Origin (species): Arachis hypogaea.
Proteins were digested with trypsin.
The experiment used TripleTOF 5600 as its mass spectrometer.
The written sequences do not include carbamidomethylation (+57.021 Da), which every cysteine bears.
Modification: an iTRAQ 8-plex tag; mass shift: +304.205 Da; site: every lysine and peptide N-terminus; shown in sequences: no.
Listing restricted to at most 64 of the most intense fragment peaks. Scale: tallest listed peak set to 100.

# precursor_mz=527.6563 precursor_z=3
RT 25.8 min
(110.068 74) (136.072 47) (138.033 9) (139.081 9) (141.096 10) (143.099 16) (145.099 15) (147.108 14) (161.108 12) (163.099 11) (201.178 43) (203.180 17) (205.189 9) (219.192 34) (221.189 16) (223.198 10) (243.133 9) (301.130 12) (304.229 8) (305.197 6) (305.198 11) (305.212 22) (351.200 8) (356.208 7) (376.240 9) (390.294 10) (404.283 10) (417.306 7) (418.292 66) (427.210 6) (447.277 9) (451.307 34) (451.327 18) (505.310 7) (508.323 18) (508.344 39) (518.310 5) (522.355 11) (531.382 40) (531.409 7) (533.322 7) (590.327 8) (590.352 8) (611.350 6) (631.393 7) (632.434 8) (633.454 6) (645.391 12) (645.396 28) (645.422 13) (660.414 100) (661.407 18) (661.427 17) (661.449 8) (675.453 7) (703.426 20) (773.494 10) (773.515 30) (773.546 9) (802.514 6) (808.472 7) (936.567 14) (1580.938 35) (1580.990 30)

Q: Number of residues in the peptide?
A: 8 residues.

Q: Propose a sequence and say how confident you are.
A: LLELYHGK
ID confidence: very high, 99%

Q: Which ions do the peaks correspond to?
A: 660.414 b_3, 418.292 b_1, 531.382 b_2, 508.344 y_2, 773.515 b_4, 645.396 y_3, 305.212 cleaved tag, 451.327 y_1, 936.567 b_5, 390.294 a_1, 632.434 a_3, 808.472 y_4

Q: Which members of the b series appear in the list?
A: b1, b2, b3, b4 and b5.